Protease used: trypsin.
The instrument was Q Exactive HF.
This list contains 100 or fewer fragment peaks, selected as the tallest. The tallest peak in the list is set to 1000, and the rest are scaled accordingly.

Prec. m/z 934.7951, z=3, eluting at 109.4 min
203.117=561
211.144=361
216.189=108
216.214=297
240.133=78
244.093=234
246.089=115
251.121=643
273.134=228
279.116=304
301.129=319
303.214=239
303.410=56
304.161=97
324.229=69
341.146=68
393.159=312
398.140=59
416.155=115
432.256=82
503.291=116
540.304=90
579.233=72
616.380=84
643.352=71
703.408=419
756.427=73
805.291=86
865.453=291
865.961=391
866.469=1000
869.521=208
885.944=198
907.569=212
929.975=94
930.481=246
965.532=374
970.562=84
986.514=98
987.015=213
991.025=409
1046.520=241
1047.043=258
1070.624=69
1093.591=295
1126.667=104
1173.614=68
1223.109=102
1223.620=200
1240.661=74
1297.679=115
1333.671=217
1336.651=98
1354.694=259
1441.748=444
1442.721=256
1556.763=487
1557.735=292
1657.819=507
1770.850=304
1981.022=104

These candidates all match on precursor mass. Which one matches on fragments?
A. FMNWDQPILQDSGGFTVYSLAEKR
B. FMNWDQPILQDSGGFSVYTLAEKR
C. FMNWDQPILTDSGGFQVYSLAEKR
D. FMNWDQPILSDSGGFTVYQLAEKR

(C)
Counting the matched b and y ions gives 14 for A, 11 for B, 20 for C and 11 for D.

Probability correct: 90%
Fragment ions: 303.21 is y2, 432.26 is y3, 503.29 is y4, 616.38 is y5, 703.41 is y6, 866.47 is y7, 965.53 is y8, 1093.59 is y9, 1240.66 is y10, 1297.68 is y11, 1354.69 is y12, 1441.75 is y13, 1556.76 is y14, 1657.82 is y15, 885.94 is y16 2+, 1981.02 is y18, 991.03 is y18 2+, 279.12 is b2, 393.16 is b3, 579.23 is b4, 1223.62 is y10-NH3, 1046.52 is y19-NH3 2+, 805.29 is b6-NH3, 251.12 is a2, 211.14 is int(PI), 244.09 is int(DQ), 246.09 is int(MN), 273.13 is int(NW-CO), 301.13 is int(NW), 324.23 is int(PIL), 341.15 is int(DQP), 416.16 is int(NWD), 540.30 is int(PILTD)